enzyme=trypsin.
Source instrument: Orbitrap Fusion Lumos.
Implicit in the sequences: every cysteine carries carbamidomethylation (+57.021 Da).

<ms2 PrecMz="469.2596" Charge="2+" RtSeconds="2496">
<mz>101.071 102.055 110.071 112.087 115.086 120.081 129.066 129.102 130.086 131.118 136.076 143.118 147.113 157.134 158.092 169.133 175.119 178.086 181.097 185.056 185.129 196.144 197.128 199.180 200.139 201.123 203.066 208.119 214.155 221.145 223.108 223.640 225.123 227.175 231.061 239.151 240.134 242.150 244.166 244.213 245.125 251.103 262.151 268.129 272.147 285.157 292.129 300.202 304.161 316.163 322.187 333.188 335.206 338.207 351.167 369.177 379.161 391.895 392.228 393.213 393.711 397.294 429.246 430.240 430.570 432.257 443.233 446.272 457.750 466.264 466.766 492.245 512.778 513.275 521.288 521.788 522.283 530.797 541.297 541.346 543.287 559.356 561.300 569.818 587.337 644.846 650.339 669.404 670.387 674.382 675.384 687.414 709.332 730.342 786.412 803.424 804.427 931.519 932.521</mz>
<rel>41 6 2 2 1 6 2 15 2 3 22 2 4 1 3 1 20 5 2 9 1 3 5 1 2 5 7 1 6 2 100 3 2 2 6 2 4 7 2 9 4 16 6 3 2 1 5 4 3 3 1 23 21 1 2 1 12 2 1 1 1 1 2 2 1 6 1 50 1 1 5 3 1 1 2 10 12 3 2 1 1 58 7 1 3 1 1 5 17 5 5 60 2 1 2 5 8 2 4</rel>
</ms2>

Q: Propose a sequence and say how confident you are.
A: SYQIIASR
Confidence: almost certain

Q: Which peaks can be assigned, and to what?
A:
101.071 → Q immonium
112.087 → R-NH3 immonium
136.076 → Y immonium
157.134 → int(IA-CO)
158.092 → y1-NH3
175.119 → y1
185.129 → int(IA)
199.180 → int(II-CO)
214.155 → int(QI-CO)
223.108 → a2
223.640 → y4++
227.175 → int(II)
242.150 → int(QI)
245.125 → y2-NH3
251.103 → b2
262.151 → y2
292.129 → int(YQ)
316.163 → y3-NH3
333.188 → y3
335.206 → y6-H2O++
351.167 → a3
379.161 → b3
429.246 → y4-NH3
446.272 → y4
492.245 → b4
541.346 → y5-H2O
559.356 → y5
669.404 → y6-H2O
670.387 → y6-NH3
687.414 → y6

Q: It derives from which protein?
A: Galactose/N-acetyl-D-galactosamine lectin light subunit 1 (lgl1, Q03077), residues 266 to 273.

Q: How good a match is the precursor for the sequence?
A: Theory gives m/z 469.2587; the error is then +1.9 ppm.

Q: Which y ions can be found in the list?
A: y1, y2, y3, y4, y5 and y6.

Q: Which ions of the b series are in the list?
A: b2, b3 and b4.